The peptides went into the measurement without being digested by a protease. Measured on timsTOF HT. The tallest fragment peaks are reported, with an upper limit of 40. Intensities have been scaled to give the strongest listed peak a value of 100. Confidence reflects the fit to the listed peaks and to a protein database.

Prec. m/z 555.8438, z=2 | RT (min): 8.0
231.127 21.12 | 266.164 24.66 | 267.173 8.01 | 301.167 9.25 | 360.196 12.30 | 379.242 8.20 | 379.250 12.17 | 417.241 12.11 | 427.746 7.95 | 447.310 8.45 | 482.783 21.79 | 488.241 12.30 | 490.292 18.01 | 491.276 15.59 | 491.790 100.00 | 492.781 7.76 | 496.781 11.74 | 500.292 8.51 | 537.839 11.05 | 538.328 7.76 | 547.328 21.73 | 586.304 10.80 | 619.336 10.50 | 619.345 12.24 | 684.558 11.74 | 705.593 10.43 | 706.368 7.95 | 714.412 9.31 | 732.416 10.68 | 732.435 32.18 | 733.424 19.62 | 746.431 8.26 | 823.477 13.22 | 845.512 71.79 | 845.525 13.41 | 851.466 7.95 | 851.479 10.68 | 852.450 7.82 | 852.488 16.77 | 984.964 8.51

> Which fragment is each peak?
491.28 is y5, 619.35 is y6 +Q, 732.42 is y7 +L, 845.51 is y8 +L, 491.79 is y9^2 +H, 266.16 is b2 +KH, 379.24 is b3 +L, 851.48 is b8, 490.29 is b9^2 +K, 301.17 is y6-H2O^2, 714.41 is y7-H2O, 482.78 is y9-H2O^2, 746.43 is b7-H2O, 417.24 is b8-H2O^2, 547.33 is precursor-NH3^2

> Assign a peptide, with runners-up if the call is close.
KHLLQSGSKL - 90%

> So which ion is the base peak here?
That peak, m/z 491.790, is y9^2: the last 9 residues (HLLQSGSKL), charge 2+.